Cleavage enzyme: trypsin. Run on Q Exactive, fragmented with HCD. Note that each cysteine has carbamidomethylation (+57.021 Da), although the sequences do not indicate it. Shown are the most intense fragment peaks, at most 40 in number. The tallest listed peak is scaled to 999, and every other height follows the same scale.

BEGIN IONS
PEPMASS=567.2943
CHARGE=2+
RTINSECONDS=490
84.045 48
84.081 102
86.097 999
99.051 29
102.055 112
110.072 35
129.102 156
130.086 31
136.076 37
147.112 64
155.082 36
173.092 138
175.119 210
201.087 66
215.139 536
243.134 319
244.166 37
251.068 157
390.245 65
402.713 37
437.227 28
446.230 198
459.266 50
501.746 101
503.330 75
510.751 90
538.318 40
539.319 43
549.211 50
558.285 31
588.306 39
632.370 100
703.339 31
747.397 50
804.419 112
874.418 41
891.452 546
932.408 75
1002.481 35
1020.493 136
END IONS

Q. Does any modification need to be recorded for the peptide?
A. No, none.

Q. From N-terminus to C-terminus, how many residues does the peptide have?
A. Residue count: 10.

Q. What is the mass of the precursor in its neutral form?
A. Neutral mass: 1132.574 Da; formula: (m/z − 1.00728) × 2.

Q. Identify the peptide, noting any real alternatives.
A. IESGDELSKR, confident

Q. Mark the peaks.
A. 84.045 Imm-E-H2O; 84.081 Imm-K-NH3; 86.097 Imm-L/I; 102.055 Imm-E; 175.119 y_1; 215.139 a_2; 243.134 b_2; 390.245 y_3; 402.713 y_7 2+; 437.227 y_8-H2O 2+; 446.230 y_8 2+; 501.746 y_9-H2O 2+; 503.330 y_4; 510.751 y_9 2+; 558.285 prec-H2O 2+; 632.370 y_5; 747.397 y_6; 804.419 y_7; 874.418 y_8-NH3; 891.452 y_8; 1002.481 y_9-H2O; 1020.493 y_9